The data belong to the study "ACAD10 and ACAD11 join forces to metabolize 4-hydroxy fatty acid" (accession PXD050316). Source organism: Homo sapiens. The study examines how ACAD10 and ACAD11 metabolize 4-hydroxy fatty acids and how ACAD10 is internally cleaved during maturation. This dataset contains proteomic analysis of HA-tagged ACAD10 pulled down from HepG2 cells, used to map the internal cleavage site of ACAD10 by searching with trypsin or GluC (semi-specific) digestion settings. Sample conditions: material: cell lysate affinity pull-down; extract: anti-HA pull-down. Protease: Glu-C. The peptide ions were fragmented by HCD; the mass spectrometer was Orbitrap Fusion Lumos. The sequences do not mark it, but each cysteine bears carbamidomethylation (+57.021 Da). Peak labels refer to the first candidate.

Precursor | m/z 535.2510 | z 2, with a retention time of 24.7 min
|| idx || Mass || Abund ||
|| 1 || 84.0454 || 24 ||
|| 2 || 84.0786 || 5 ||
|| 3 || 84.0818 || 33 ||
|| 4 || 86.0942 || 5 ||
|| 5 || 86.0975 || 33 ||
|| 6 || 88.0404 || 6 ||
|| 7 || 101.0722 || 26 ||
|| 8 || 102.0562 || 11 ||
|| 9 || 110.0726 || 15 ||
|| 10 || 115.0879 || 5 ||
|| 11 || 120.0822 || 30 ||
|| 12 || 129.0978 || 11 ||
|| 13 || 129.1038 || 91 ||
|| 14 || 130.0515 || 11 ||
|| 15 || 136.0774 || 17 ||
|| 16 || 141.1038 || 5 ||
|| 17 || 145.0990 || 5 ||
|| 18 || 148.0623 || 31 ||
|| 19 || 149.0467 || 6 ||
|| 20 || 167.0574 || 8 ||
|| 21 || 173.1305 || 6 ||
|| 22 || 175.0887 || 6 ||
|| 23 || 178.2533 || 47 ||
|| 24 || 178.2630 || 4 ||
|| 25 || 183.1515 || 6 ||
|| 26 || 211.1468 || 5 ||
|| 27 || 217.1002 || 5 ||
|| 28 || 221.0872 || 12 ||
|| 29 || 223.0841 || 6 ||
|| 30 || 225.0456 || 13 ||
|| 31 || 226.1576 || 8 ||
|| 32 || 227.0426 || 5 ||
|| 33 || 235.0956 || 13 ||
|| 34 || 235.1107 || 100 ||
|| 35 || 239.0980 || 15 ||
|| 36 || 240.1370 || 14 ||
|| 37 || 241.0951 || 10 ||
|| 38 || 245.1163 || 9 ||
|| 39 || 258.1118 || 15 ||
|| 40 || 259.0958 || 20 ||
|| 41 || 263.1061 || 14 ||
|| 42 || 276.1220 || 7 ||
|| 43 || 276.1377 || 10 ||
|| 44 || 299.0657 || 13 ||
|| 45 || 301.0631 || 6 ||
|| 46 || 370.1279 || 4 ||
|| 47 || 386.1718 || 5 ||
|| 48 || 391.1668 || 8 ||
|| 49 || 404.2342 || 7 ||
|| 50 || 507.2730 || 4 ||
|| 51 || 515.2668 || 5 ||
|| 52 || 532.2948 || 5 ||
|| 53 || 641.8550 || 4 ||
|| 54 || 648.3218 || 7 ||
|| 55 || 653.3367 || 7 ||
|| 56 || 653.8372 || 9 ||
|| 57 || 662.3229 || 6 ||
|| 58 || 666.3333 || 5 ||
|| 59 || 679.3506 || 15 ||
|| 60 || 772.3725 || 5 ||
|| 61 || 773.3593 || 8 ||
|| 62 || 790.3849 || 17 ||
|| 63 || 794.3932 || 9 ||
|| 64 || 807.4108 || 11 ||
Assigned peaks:
* 235.11 = a2
* 84.08 = immonium K-NH3
* 148.06 = y1
* 120.08 = immonium F
* 101.07 = immonium Q
* 84.05 = immonium E-H2O
* 259.10 = y2-NH3
* 790.38 = y6-NH3
* 258.11 = y2-H2O
* 679.35 = y5
* 263.11 = b2
* 130.05 = y1-H2O
* 102.06 = immonium E
* 807.41 = y6
* 794.39 = b6
* 391.17 = b3
* 276.12 = y2
* 404.23 = int(FQK)
* 648.32 = b5-H2O
* 662.32 = y5-NH3
* 88.04 = a1
* 532.29 = int(QKFQ)
* 666.33 = b5
* 386.17 = y3-H2O
Interpretation: DFQKFQQE - 99%
Modifications: none | Mass error: -0.2 ppm | Matched intensity: 48% | Cleavages seen: 5 of 7 | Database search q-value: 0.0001 | Taxon: Homo sapiens